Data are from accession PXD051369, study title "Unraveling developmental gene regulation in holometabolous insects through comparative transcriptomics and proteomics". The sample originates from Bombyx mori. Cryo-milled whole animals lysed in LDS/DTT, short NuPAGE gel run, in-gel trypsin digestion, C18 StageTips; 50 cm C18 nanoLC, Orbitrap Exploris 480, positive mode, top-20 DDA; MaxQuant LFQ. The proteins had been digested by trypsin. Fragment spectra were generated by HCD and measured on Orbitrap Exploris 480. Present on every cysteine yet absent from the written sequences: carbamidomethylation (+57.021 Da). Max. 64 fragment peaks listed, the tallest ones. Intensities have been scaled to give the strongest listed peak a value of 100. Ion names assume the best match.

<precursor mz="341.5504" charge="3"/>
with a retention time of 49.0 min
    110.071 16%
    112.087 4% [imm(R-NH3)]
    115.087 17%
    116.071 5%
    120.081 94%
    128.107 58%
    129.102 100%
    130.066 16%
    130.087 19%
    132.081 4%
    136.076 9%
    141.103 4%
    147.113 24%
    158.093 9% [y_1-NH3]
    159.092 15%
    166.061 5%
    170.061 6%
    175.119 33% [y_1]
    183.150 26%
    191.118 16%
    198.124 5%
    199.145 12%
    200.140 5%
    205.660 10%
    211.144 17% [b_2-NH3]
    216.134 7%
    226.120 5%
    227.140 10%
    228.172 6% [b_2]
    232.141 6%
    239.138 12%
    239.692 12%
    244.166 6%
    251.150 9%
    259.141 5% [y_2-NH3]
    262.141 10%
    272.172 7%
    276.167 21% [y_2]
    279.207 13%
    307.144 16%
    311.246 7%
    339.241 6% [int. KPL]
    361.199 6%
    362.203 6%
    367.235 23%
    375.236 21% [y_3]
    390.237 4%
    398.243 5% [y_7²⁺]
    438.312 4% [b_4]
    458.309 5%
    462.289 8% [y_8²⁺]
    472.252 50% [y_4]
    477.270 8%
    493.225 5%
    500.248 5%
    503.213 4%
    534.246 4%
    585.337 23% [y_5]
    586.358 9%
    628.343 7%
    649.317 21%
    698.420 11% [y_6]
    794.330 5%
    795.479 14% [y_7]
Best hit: VKPLLN[Ammonia-loss]VTR, probability 0.75